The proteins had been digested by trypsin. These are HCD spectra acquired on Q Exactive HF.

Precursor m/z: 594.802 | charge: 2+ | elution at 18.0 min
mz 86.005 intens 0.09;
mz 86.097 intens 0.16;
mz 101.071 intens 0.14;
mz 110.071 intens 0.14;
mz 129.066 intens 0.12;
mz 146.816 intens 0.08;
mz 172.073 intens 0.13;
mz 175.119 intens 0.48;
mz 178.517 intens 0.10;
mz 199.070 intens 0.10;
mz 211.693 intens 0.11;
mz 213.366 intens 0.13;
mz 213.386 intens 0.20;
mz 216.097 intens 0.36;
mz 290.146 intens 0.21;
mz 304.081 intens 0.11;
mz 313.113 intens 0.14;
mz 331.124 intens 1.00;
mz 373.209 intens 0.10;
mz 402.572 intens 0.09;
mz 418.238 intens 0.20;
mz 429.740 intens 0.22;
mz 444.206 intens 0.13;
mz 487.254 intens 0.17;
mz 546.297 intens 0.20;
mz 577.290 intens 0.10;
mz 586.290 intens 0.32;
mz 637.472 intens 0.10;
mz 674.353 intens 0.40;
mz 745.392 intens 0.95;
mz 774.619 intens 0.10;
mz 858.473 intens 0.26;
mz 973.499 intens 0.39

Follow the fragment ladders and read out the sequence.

Precursor m/z 594.802, charge 2+, neutral mass 1187.589 Da.

The y ladder begins at 19.018 (water plus a proton) and is read from the C-terminus:
y1 175.119: +156.101 = R
y2 290.146: +115.027 = D
y3 418.238: +128.092 = K
y4 546.297: +128.059 = Q
y5 674.353: +128.056 = Q
y6 745.392: +71.039 = A
y7 858.473: +113.081 = L/I
y8 973.499: +115.026 = D
Delta mass, final y ion to intact peptide (MH+): 215.10 = a gap that may be N + T, or Q + S (this step gives no order)

In the b series, reading runs from the N-terminus and begins at a proton (1.007):
b2 216.097: +215.090 = a gap that may be N + T, or Q + S (this step gives no order)
b3 331.124: +115.027 = D
b4 444.206: +113.082 = L/I

Sequence with mass gaps: [215.090]DLAQQKDR. L stands for leucine or isoleucine, which have the same mass.

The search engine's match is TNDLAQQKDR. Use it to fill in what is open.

- TN: calculated 215.091, observed 215.090
Peptide mass: 1187.589 Da (calculated).

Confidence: near certain
Peak labels: 86.10 = imm L/I, 101.07 = imm Q, 175.12 = y1, 199.07 = b2-NH3, 216.10 = b2, 290.15 = y2, 313.11 = b3-H2O, 331.12 = b3, 418.24 = y3, 429.74 = y7²⁺, 444.21 = b4, 487.25 = y8²⁺, 546.30 = y4, 586.29 = prec-NH3²⁺, 674.35 = y5, 745.39 = y6, 858.47 = y7, 973.50 = y8